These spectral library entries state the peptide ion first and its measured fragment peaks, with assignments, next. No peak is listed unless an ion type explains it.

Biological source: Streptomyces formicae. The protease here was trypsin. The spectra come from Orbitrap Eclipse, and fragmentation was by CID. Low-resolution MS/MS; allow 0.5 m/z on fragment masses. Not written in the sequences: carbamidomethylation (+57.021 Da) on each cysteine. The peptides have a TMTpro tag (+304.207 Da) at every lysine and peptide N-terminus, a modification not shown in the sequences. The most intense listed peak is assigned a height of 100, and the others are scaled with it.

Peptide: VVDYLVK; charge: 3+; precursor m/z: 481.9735
275.69	18	y2^2
332.18	4	y3^2
391.32	17	b4^2
447.73	100	b5^2
451.32	97	y1
497.37	56	b6^2
550.44	59	y2
551.41	10	y2+i
618.39	4	b3
781.42	32	b4
782.41	6	b4+i
894.56	25	b5
P(correct): 99%